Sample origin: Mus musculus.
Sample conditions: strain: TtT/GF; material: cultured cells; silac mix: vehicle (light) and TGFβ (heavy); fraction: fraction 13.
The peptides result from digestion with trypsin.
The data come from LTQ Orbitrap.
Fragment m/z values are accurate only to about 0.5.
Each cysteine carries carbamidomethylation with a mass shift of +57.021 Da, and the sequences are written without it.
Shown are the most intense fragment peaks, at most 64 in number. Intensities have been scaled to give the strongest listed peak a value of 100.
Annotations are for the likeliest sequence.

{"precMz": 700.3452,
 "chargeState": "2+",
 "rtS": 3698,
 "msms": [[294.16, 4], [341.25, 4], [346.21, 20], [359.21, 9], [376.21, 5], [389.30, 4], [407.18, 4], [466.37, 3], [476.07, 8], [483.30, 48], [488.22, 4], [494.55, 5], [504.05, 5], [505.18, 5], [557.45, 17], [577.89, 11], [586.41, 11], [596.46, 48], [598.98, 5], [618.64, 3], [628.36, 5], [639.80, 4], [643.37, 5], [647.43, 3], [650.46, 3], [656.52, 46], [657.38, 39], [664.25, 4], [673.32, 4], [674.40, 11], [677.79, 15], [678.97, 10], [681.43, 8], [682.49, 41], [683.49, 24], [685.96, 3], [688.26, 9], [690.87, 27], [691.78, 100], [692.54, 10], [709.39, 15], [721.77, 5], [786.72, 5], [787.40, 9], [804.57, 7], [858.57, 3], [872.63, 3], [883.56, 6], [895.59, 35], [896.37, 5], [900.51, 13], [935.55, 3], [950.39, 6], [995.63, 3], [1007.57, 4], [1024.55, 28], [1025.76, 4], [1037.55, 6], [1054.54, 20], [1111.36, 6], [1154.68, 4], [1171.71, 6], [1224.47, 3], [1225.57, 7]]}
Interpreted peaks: y3 346.21, b3-NH3 359.21, b3 376.21, y4 483.30, b4-NH3 488.22, b4 505.18, y9²⁺ 586.41, y5 596.46, y10²⁺ 643.37, b5-H2O 673.32, precursor-H2O²⁺ 691.78, y6 709.39, b6-NH3 787.40, y7 895.59, b7-NH3 900.51, y8-NH3 1007.57, y8 1024.55, b8-NH3 1037.55, b8 1054.54, y9-NH3 1154.68, y9 1171.71, b10 1225.57
Call: NNFEWILHGNR
Est. probability: 0.99
Other contenders: none close
Molecular formula: C63H90N20O17
Calculated monoisotopic mass: 1398.6793 Da
Precursor mass error: -2.5 ppm
Bond coverage: 9 of 10
Species: Mus musculus
Neutral mass: 1398.676 Da